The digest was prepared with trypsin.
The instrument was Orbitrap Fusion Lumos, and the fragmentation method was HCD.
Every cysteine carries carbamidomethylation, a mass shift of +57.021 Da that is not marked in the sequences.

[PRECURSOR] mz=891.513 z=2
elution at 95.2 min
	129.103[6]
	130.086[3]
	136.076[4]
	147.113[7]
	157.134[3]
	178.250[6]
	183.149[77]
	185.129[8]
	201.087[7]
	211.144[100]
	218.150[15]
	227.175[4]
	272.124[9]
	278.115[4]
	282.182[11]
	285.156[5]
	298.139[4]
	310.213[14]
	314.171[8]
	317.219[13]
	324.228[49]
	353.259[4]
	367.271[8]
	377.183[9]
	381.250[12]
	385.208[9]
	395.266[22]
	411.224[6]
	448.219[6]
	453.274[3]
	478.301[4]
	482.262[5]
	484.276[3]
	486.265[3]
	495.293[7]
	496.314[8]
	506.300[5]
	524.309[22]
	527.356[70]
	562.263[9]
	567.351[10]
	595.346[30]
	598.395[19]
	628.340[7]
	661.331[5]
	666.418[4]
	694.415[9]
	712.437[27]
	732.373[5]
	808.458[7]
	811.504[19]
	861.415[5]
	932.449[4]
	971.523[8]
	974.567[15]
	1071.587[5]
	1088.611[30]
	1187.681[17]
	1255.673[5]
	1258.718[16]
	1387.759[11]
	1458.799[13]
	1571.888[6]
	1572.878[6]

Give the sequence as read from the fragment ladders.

The neutral mass of the precursor (m/z 891.513, 2+) is 1781.011 Da.

The y series is read from the C-terminus and starts from water plus a proton (19.018):
y1 147.113: +128.095 = K
y2 218.150: +71.037 = A
y3 317.219: +99.069 = V
y5 527.356: +210.137 = a gap, perhaps L/I + P
y6 598.395: +71.039 = A
y7 712.437: +114.042 = N
y8 811.504: +99.067 = V
y9 974.567: +163.063 = Y
y10 1088.611: +114.044 = N
y11 1187.681: +99.070 = V
y12 1258.718: +71.037 = A
y13 1387.759: +129.041 = E
y14 1458.799: +71.040 = A
y15 1571.888: +113.089 = L/I
The gap from the last y ion to the whole peptide (MH+) is 210.13, which corresponds to a gap, perhaps L/I + P

b ladder, starting at 1.007 for a proton, read from the N-terminus:
b2 211.144: +210.137 = a gap, perhaps L/I + P
b3 324.228: +113.084 = L/I
b4 395.266: +71.038 = A
b5 524.309: +129.043 = E
b6 595.346: +71.037 = A
b7 694.415: +99.069 = V
b8 808.458: +114.043 = N
b9 971.523: +163.065 = Y
b? 1255.673: +284.150 = a gap, perhaps Q + R

Result: [210.137 Da]LAEAVNYVNA[210.137 Da]VAK, incomplete where a mass is shown. Read L as L or I.

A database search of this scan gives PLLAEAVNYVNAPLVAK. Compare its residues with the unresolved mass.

PL weighs 210.137, for the gap of 210.137.
PL weighs 210.137, for the gap of 210.137.
Whole peptide: calculated 1781.009 Da, measured 1781.011.

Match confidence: 99%
Fragment annotation: 147.113 y1 | 218.150 y2 | 317.219 y3 | 527.356 y5 | 598.395 y6 | 712.437 y7 | 811.504 y8 | 974.567 y9 | 1088.611 y10 | 1187.681 y11 | 1258.718 y12 | 1387.759 y13 | 1458.799 y14 | 1571.888 y15 | 211.144 b2 | 324.228 b3 | 395.266 b4 | 524.309 b5 | 595.346 b6 | 694.415 b7 | 808.458 b8 | 971.523 b9 | 1255.673 b12 | 129.103 y1-H2O | 130.086 y1-NH3 | 1071.587 y10-NH3 | 506.300 b5-H2O | 183.149 a2 | 367.271 a4 | 496.314 a5 | 567.351 a6 | 666.418 a7 | 157.134 internal LA-CO | 185.129 internal LA | 201.087 internal AE | 227.175 internal LL | 272.124 internal AEA | 278.115 internal NY | 282.182 internal APL | 285.156 internal AVN | 310.213 internal PLV | 314.171 internal LAE | 377.183 internal VNY | 381.250 internal APLV | 385.208 internal LAEA | 448.219 internal AVNY | 136.076 imm(Y)